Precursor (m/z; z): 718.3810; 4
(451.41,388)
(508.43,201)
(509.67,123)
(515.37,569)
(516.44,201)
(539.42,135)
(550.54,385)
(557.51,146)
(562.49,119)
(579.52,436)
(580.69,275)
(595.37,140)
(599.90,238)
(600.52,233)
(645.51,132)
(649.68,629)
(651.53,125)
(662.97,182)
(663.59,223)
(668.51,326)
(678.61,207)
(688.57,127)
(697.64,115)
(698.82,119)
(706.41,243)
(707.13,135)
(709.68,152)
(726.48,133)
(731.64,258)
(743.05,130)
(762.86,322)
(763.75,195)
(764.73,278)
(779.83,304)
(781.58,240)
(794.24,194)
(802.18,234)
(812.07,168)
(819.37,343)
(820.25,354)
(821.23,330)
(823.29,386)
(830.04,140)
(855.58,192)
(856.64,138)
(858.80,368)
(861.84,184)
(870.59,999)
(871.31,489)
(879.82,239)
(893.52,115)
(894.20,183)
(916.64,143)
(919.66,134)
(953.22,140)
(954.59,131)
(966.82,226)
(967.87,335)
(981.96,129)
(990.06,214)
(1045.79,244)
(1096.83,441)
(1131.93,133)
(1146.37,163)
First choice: (+304.21)-LDAVSEVLHSESSVFGQIENHLR, high, 99%
Mods: a TMTpro tag on the N-terminus; Molecular formula: C119[13C]7H201N33[15N]2O41; Theoretical neutral mass: 2869.4895 Da; Mass error: +1.9 ppm; Intensity explained: 20%; Backbone bonds with an ion: 11 of 22; Protein match: DNA mismatch repair protein Msh3 (MSH3, P20585); Protein positions: 594-616; Protein's organism: Homo sapiens
Annotation:
(451.41,388) [n/a]
(508.43,201) [n/a]
(509.67,123) [n/a]
(515.37,569) [n/a]
(516.44,201) [n/a]
(539.42,135) [y_4]
(550.54,385) [n/a]
(557.51,146) [n/a]
(562.49,119) [n/a]
(579.52,436) [n/a]
(580.69,275) [n/a]
(595.37,140) [n/a]
(599.90,238) [n/a]
(600.52,233) [n/a]
(645.51,132) [n/a]
(649.68,629) [n/a]
(651.53,125) [n/a]
(662.97,182) [n/a]
(663.59,223) [n/a]
(668.51,326) [y_5]
(678.61,207) [b_10++]
(688.57,127) [n/a]
(697.64,115) [n/a]
(698.82,119) [n/a]
(706.41,243) [n/a]
(707.13,135) [n/a]
(709.68,152) [n/a]
(726.48,133) [n/a]
(731.64,258) [n/a]
(743.05,130) [b_11++]
(762.86,322) [n/a]
(763.75,195) [n/a]
(764.73,278) [n/a]
(779.83,304) [n/a]
(781.58,240) [y_6]
(794.24,194) [n/a]
(802.18,234) [y_14++]
(812.07,168) [n/a]
(819.37,343) [n/a]
(820.25,354) [n/a]
(821.23,330) [n/a]
(823.29,386) [n/a]
(830.04,140) [b_13++]
(855.58,192) [n/a]
(856.64,138) [n/a]
(858.80,368) [n/a]
(861.84,184) [n/a]
(870.59,999) [y_15++]
(871.31,489) [n/a]
(879.82,239) [b_14++]
(893.52,115) [n/a]
(894.20,183) [n/a]
(916.64,143) [n/a]
(919.66,134) [b_6]
(953.22,140) [b_15++]
(954.59,131) [n/a]
(966.82,226) [n/a]
(967.87,335) [n/a]
(981.96,129) [n/a]
(990.06,214) [n/a]
(1045.79,244) [b_17++]
(1096.83,441) [n/a]
(1131.93,133) [n/a]
(1146.37,163) [n/a]

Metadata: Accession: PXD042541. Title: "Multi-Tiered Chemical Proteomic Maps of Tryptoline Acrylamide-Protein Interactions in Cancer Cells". Taxonomy: Homo sapiens. Conditions of this sample: strain: Ramos; material: cells. The digestion used trypsin. These are CID spectra. MS2 resolution: low (0.5 m/z tolerance).